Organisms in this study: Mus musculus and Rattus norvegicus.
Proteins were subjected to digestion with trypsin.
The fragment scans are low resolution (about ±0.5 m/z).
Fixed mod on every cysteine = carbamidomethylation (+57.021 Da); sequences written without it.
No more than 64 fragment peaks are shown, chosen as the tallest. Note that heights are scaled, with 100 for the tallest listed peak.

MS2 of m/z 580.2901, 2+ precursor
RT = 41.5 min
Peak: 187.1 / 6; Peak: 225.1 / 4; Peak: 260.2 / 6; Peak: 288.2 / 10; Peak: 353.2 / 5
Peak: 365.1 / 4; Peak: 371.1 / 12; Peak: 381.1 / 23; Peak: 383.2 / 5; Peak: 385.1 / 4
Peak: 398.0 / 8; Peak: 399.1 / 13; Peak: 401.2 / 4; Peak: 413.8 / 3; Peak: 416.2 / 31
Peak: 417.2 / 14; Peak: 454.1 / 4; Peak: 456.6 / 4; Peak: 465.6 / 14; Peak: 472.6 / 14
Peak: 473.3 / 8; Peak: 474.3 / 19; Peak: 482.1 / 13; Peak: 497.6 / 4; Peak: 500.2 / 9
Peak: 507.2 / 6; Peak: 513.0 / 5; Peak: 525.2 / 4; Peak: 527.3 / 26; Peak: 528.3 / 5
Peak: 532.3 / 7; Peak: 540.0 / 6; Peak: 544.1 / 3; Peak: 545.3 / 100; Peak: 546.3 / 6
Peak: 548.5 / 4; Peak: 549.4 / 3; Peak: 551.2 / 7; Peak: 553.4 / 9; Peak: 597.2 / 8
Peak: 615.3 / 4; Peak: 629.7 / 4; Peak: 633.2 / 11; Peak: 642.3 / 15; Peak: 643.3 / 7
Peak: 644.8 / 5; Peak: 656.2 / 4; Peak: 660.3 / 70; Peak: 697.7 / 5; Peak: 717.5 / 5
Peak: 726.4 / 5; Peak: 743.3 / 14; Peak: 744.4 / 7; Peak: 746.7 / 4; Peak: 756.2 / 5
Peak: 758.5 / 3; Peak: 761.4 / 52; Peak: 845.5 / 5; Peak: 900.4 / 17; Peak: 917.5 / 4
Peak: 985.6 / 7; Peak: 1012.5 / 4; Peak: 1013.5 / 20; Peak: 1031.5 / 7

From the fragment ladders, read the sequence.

The neutral mass is 1158.566 Da for the 2+ precursor at m/z 580.2901.

The y series is read from the C-terminus and starts from water plus a proton (19.018):
y2 260.2: +241.2 = a gap that could be K/Q + L/I
y3 416.2: +156.0 = R
y4 545.3: +129.1 = E
y5 660.3: +115.0 = D
y6 761.4: +101.1 = T
Interval from the last y ion to the full peptide (MH+): 398.2 = residues left unassigned

b ladder, starting at 1.007 for a proton, read from the N-terminus:
b? 399.1: +398.1 = residues left unassigned
b? 500.2: +101.1 = T
b? 615.3: +115.1 = D
b? 900.4: +285.1 = a gap that could be E + R, or V + W
b? 1013.5: +113.1 = L/I
Between the last b ion and the whole peptide (MH+ - H2O): 128.1 = K/Q

From these steps alone: {398.1}TDERL(K/Q). L is written for L/I.

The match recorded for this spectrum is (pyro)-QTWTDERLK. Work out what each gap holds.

398.1: (pyro)-QTW, 398.159 by calculation
Its calculated mass is 1158.567 Da, and the precursor gives 1158.566.

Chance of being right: 99%
Peaks accounted for:
  260.2 y(2)
  371.1 a(3)
  381.1 b(3)-H2O
  399.1 b(3)
  416.2 y(3)
  474.3 y(7)++
  482.1 b(4)-H2O
  500.2 b(4)
  527.3 y(4)-H2O
  545.3 y(4)
  546.3 y(4) iso1
  597.2 b(5)-H2O
  615.3 b(5)
  642.3 y(5)-H2O
  660.3 y(5)
  743.3 y(6)-H2O
  761.4 y(6)
  900.4 b(7)
  1013.5 b(8)
  1031.5 y(8)-NH3